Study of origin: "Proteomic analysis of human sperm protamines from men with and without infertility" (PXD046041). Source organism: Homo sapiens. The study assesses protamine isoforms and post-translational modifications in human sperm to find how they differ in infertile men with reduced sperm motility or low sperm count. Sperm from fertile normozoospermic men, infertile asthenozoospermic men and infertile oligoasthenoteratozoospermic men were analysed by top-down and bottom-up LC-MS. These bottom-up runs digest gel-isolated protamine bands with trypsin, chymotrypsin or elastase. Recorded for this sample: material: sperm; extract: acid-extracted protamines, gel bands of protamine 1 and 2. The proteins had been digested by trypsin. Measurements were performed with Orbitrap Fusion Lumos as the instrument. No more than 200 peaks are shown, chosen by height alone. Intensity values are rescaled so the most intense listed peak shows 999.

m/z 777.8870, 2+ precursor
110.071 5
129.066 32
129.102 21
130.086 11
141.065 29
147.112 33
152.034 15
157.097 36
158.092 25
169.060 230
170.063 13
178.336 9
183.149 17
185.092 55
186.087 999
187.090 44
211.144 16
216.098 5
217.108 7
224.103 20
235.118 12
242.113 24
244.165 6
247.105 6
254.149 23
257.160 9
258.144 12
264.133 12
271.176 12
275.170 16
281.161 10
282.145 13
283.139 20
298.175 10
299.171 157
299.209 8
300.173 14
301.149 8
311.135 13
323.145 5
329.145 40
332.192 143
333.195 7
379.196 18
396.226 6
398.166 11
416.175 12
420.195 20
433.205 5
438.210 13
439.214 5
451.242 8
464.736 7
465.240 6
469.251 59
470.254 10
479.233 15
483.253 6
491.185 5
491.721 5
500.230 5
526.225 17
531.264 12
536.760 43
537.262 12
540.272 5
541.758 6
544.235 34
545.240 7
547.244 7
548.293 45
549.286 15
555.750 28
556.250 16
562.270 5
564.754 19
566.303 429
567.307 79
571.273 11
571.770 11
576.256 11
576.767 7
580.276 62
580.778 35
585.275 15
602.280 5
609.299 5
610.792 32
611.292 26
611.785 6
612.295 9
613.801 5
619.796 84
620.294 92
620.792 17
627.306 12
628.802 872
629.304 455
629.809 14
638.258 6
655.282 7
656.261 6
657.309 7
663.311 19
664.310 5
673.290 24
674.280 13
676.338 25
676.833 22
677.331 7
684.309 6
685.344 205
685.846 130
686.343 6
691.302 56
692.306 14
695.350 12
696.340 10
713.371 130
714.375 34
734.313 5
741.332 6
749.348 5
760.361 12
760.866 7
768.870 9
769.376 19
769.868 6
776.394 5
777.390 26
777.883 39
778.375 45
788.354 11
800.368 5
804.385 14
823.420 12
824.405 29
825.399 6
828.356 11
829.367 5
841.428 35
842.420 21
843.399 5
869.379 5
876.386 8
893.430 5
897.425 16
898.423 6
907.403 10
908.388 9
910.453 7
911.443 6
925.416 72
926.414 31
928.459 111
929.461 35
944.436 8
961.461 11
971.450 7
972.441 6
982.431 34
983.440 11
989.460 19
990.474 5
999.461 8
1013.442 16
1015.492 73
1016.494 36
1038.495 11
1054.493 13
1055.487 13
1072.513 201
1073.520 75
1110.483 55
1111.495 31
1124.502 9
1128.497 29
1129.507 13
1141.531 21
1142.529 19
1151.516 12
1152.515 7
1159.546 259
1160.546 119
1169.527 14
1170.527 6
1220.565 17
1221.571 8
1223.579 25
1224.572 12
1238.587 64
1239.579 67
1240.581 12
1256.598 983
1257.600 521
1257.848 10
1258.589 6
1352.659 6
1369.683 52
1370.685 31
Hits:
* GQLPSGSSQFPHGQK: 99%
Mods: none; Formula: C67H103N21O22; Calculated monoisotopic mass: 1553.7587 Da; Precursor error: +0.5 ppm; Explained intensity: 84%; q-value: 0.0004; Residues whose order the peaks leave open: G1-Q2
Ion assignments: 147.112 = y1 | 275.170 = y2 | 332.192 = y3 | 469.251 = y4 | 566.303 = y5 | 713.371 = y6 | 841.428 = y7 | 928.459 = y8 | 464.736 = y8^2+ | 1015.492 = y9 | 1072.513 = y10 | 536.760 = y10^2+ | 1159.546 = y11 | 580.276 = y11^2+ | 1256.598 = y12 | 628.802 = y12^2+ | 1369.683 = y13 | 685.344 = y13^2+ | 186.087 = b2 | 299.171 = b3 | 396.226 = b4 | 483.253 = b5 | 540.272 = b6 | 627.306 = b7 | 989.460 = b10 | 1223.579 = b12 | 129.102 = y1-H2O | 130.086 = y1-NH3 | 257.160 = y2-H2O | 258.144 = y2-NH3 | 451.242 = y4-H2O | 824.405 = y7-NH3 | 910.453 = y8-H2O | 1054.493 = y10-H2O | 1055.487 = y10-NH3 | 1141.531 = y11-H2O | 571.273 = y11-H2O^2+ | 1238.587 = y12-H2O | 1239.579 = y12-NH3 | 619.796 = y12-H2O^2+ | 620.294 = y12-NH3^2+ | 1352.659 = y13-NH3 | 676.338 = y13-H2O^2+ | 169.060 = b2-NH3 | 281.161 = b3-H2O | 282.145 = b3-NH3 | 379.196 = b4-NH3 | 609.299 = b7-H2O | 971.450 = b10-H2O | 972.441 = b10-NH3 | 158.092 = a2 | 271.176 = a3 | 769.376 = parent-NH3^2+ | 777.883 = parent^2+ | 157.097 = int. PS-CO | 183.149 = int. LP-CO | 185.092 = int. PS | 211.144 = int. LP | 216.098 = int. SQ | 224.103 = int. PSG-H2O | 235.118 = int. PH | 242.113 = int. PSG | 298.175 = int. LPS | 323.145 = int. HGQ | 329.145 = int. PSGS | 416.175 = int. PSGSS | 420.195 = int. PHGQ | 544.235 = int. PSGSSQ | 110.071 = immonium H | 170.063 = b2-NH3 isotope | 187.090 = b2 isotope | 300.173 = b3 isotope | 333.195 = y3 isotope | 465.240 = y8^2+ isotope | 470.254 = y4 isotope | 537.262 = y10^2+ isotope | 545.240 = int. PSGSSQ isotope | 567.307 = y5 isotope | 571.770 = y11-H2O^2+ isotope | 580.778 = y11^2+ isotope | 620.792 = y12-NH3^2+ isotope | 629.304 = y12^2+ isotope | 629.809 = y12^2+ 2nd isotope | 685.846 = y13^2+ isotope | 686.343 = y13^2+ 2nd isotope | 714.375 = y6 isotope | 929.461 = y8 isotope | 1016.494 = y9 isotope | 1073.520 = y10 isotope | 1142.529 = y11-H2O isotope | 1160.546 = y11 isotope | 1224.572 = b12 isotope | 1240.581 = y12-NH3 isotope | 1257.600 = y12 isotope | 1370.685 = y13 isotope